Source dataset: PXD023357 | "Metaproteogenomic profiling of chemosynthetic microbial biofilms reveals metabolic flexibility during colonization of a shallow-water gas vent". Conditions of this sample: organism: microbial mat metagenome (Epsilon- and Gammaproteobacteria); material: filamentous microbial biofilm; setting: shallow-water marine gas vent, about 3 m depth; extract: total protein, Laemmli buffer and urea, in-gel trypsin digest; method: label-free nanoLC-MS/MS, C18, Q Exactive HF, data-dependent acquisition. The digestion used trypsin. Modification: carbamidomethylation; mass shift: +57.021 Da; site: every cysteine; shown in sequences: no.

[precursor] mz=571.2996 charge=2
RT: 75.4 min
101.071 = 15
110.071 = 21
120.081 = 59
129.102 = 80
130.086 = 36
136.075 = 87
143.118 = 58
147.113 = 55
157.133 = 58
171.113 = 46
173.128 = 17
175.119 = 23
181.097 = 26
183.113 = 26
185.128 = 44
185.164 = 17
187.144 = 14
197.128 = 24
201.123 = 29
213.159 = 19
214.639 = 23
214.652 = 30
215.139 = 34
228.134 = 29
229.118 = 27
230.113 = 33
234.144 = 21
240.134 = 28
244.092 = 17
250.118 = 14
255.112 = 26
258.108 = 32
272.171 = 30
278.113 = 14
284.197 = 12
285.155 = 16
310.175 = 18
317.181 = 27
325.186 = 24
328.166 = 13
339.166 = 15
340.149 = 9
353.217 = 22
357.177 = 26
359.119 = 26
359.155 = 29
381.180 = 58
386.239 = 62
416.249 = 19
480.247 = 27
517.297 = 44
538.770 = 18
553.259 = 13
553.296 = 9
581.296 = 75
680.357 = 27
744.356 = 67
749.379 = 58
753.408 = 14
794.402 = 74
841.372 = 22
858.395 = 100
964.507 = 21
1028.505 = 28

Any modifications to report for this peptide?
Yes. The peptide carries the following: oxidation on M8.

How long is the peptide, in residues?
Residues: 10.

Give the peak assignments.
y1: 147.113
y2: 234.144
y3: 381.180
y4: 480.247
y5: 581.296
y6: 744.356
y7: 858.395
y9: 1028.505
b2: 171.113
b3: 284.197
y1-H2O: 129.102
y1-NH3: 130.086
y3-CH4SO: 317.181
y4-CH4SO: 416.249
y5-CH4SO: 517.297
y6-CH4SO: 680.357
y7-CH4SO: 794.402
y7-NH3: 841.372
y9-CH4SO: 964.507
a2: 143.118
internal GIN: 285.155
imm. Y: 136.075

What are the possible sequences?
LGINYTVM[Oxidation]SK, confident, 99%

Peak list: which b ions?
b2 and b3.